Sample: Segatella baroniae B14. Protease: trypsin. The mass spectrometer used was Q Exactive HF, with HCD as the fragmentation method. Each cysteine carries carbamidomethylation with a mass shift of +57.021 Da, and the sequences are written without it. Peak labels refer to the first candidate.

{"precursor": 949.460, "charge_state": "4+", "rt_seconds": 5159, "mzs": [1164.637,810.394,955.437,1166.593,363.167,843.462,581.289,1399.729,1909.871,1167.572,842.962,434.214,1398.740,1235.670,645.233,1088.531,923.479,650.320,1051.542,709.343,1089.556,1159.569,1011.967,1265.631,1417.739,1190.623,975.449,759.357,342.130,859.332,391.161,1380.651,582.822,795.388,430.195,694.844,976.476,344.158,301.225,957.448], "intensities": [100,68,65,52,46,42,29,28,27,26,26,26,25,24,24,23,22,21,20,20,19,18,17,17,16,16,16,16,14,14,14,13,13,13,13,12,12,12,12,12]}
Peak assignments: 434.21 y3 +MQR; 581.29 y4 +F; 709.34 y5 +Q; 810.39 y6 +T; 923.48 y7 +L; 1051.54 y8 +Q; 1265.63 y10 +VD; 1380.65 y11 +D; 1909.87 y16; 955.44 y16(2+); 1011.97 y17(2+) +I; 391.16 b4; 975.45 b10; 1088.53 b11 +I; 1159.57 b12 +A; 957.45 b10-H2O; 363.17 a4; 342.13 internal PED; 645.23 internal PEDSTD
Peptide: DAGFLAQNSAIATGAEAAIIPEDSTDVDQLTQFMQR
Match confidence: 0.90
Other candidates: none close
Mods: none | Molecular formula: C162H256N44O59S | Calculated mass: 3793.8105 Da | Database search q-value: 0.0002 | Organism: Segatella baroniae | Neutral mass: 3793.811 Da | Order not fixed by the main ion series: D1-F4, L5-A10, T13-I19, P21-T25, V27-D28, M34-R36